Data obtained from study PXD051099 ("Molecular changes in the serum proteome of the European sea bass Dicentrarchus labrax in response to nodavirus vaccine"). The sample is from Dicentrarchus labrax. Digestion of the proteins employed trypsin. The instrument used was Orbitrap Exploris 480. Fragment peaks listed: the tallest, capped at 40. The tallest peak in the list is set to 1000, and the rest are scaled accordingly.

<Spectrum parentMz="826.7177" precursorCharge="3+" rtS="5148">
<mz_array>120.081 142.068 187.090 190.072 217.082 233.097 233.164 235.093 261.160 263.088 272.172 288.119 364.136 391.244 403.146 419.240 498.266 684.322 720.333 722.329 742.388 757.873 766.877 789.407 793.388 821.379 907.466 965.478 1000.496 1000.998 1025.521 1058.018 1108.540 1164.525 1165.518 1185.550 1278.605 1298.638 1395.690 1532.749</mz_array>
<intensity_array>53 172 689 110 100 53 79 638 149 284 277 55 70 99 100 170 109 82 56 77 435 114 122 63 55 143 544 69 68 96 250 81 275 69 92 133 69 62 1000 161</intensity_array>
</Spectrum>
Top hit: MMTDADPALHPIC(+57.02)PWPFPEPR
How sure: 99%
Not ruled out: n/a
Mods: carbamidomethylation on C13; Formula: C112H164N28O30S3; Theoretical neutral mass: 2477.1330 Da; Precursor error: -0.7 ppm; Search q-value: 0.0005; Source protein: Cystatin fetuin-A-type domain-containing protein (ahsg1, A0A8P4FWC9); Location: 363-383; Measured neutral mass: 2477.131 Da; Residues whose order the peaks leave open: A5-D6, P7-L9, P14-W15, P16-F17, P18-E19, P20-R21
Peak annotations:
- 1395.69: y11+
- 235.09: a2+
- 907.47: y15++
- 742.39: y6+
- 263.09: b2+
- 272.17: y2+
- 1108.54: y19++
- 1025.52: y8+
- 419.24: internal-PALH
- 1532.75: y12+
- 1185.55: y9+
- 766.88: y12++
- 757.87: y12-H2O++
- 498.27: y4+
- 403.15: internal-TDAD
- 217.08: internal-TD
- 1001.00: y17++ iso1
- 1058.02: y18++
- 364.14: b3+
- 1000.50: y17++
- 1298.64: y10+
- 288.12: internal-TDA
- 120.08: imm F
- 233.10: internal-MT